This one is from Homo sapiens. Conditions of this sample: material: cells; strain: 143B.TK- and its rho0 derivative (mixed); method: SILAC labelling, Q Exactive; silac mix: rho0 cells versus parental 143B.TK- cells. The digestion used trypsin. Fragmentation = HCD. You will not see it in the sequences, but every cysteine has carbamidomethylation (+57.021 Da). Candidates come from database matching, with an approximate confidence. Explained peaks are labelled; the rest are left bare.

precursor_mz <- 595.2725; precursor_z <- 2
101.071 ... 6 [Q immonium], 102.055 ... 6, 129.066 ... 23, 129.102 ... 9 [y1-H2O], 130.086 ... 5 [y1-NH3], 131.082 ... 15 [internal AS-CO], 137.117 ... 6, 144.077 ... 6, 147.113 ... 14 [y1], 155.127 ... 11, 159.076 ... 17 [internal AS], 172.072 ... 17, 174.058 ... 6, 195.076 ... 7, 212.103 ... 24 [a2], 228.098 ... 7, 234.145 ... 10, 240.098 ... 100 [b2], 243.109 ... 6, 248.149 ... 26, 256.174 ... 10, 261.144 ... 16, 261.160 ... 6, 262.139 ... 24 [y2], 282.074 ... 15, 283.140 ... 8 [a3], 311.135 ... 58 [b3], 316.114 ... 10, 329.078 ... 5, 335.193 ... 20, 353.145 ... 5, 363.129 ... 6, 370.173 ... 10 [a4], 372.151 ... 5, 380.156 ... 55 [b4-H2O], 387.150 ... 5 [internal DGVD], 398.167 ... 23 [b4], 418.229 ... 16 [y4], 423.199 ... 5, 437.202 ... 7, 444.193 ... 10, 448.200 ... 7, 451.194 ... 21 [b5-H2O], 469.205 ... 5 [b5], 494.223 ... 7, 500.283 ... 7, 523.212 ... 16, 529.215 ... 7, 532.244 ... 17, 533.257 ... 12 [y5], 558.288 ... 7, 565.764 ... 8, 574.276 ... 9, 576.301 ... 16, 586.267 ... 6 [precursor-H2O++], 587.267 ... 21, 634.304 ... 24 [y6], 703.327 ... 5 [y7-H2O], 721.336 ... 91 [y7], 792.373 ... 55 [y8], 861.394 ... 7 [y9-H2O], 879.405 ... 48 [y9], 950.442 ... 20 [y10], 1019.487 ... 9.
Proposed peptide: (pyro)-QQASASTDGVDK [0.99]
Mods: cyclisation to pyroglutamate on the N-terminus
Calculated monoisotopic mass: 1188.5259 Da
Precursor mass error: +3.9 ppm
Share of listed intensity explained: 64%
Backbone bonds with an ion: 9 of 11
Source protein: Transcriptional regulator ATRX (ATRX, P46100)
Neutral mass: 1188.530 Da
Stretches of unproven order: Q1-Q2, G9-V10